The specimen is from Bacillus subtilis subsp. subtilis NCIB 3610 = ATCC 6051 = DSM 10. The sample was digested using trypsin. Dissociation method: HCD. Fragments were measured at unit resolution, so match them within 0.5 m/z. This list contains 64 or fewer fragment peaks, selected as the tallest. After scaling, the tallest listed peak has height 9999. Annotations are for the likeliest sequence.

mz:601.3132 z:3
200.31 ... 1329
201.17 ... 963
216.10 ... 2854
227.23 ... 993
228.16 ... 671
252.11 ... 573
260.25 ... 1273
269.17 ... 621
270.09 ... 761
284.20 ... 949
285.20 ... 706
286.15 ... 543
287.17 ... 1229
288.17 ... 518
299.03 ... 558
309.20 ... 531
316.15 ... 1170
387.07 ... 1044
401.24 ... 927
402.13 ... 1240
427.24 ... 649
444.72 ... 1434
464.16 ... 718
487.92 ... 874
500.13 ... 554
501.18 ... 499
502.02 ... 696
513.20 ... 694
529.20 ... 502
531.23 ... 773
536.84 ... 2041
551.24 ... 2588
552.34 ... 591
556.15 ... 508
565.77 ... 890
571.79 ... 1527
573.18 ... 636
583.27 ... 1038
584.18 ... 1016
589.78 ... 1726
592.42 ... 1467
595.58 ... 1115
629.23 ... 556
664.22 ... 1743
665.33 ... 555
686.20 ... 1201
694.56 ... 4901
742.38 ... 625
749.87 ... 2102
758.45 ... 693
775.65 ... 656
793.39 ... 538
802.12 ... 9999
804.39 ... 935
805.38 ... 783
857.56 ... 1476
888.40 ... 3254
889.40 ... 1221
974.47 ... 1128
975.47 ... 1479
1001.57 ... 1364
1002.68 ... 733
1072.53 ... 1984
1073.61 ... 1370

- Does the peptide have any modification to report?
  The answer is no.

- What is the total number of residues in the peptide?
  A total of 16 residues.

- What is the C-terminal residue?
  Residue: lysine (K).

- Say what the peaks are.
  260.25: y2+, 269.17: b3-H2O+, 270.09: b3-NH3+, 287.17: b3+, 444.72: y8++, 464.16: y4+, 536.84: y10++, 551.24: y5+, 552.34: y5+ M+1, 583.27: b5-H2O+, 592.42: y11-H2O++, 595.58: p-H2O+++, 664.22: y6+, 665.33: y6+ M+1, 694.56: y12++, 758.45: y13++, 802.12: y14++, 888.40: y8+, 889.40: y8+ M+1, 1001.57: y9+ or b9+, 1072.53: y10+, 1073.61: y10+ M+1

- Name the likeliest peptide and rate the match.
  AQSQWEALSHISGFIK (prob. 99%)

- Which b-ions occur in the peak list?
  b3.

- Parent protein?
  Uncharacterized protein YdbC (ydbC, P96598), residues 21 to 36.

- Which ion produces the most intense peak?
  Peak m/z 802.12 -> y14++: the last 14 residues (SQWEALSHISGFIK), charge 2+.

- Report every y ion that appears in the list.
  y2, y4, y5, y6, y8, y10, y12, y13 and y14.